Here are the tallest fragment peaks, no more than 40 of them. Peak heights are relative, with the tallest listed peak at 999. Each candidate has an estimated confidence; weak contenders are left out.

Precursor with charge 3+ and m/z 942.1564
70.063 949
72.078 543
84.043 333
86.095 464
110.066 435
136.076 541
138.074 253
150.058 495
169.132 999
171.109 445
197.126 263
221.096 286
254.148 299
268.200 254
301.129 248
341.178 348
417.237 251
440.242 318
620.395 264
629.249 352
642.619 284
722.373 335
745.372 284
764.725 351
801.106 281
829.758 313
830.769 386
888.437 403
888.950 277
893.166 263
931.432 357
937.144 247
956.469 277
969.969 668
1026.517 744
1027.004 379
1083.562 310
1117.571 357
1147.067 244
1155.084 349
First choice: HYADLSAKPFFNGLVDYIISGPVVAM
Estimated confidence: strong
Other contenders: none
PTMs: none; Formula: C133H198N30O36S; Share of listed intensity explained: 41%; Bonds covered: 7 of 25; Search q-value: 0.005; Measured neutral mass: 2823.447 Da; Specificity: one end was not made by the enzyme; Order taken from the database: H1-Y2, A3-D16, I19-G21, P22-V24
What each peak is: {"70.063": "immonium P", "72.078": "immonium V", "86.095": "immonium L/I", "136.076": "immonium Y", "150.058": "y1", "221.096": "y2", "254.148": "GPV internal", "301.129": "b2", "888.437": "b16^2", "969.969": "b17^2", "1026.517": "b18^2", "1117.571": "b20-H2O^2", "1155.084": "b21^2"}

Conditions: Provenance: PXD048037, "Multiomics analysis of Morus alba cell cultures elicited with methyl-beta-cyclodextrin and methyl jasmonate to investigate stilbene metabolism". The sample was sourced from Morus alba. The peptides result from digestion with trypsin. Instrument: 6550 iFunnel Q-TOF LC/MS, CID.